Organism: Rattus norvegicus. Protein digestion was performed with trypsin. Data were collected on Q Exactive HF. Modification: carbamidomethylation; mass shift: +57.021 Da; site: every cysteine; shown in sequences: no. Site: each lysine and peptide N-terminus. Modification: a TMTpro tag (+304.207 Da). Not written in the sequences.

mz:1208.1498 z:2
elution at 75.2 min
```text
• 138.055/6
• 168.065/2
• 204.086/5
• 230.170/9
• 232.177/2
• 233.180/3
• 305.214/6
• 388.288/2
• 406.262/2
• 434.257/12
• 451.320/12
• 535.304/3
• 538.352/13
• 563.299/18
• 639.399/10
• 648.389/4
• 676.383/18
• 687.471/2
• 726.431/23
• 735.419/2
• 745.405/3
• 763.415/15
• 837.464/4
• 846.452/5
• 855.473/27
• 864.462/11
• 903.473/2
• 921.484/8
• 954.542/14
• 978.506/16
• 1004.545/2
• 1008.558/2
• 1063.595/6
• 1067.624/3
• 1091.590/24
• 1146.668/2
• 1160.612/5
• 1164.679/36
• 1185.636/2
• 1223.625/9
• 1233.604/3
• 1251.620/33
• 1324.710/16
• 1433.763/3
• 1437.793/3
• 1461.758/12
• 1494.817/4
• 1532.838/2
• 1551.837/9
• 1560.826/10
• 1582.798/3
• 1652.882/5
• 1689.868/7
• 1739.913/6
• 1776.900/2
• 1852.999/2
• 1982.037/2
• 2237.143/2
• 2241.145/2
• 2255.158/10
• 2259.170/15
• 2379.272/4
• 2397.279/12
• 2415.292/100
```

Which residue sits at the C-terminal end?
The residue is lysine (K).

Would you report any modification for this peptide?
None.

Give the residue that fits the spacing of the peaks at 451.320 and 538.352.
Here the gap is 87.032, a match for serine (S) with its residue mass of 87.032.

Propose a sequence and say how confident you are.
1) EELSTGGLCPLVESTSK, probability 0.99

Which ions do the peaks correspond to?
2415.292: p; 1164.679: y8; 1251.620: b9; 855.473: y5; 1091.590: b8; 726.431: y4; 676.383: b3; 563.299: b2; 1324.710: y9; 978.506: b7; 763.415: b4; 954.542: y6; 538.352: y2; 451.320: y1; 434.257: b1; 1461.758: b11; 864.462: b5; 639.399: y3; 1560.826: b12; 1223.625: a9; 1551.837: y12; 921.484: b6; 1689.868: b13; 1739.913: y14; 1063.595: a8; 305.214: tag ion; 846.452: b5-18; 1652.882: y13; 1494.817: y11; 837.464: y5-18; 648.389: a3; 1433.763: a11; 1233.604: b9-18; 1437.793: y10; 535.304: a2; 745.405: b4-18; 1067.624: y7; 1852.999: y15; 1146.668: y8-18; 406.262: a1; 1532.838: a12; 903.473: b6-18; 735.419: a4; 1982.037: y16; 1776.900: b14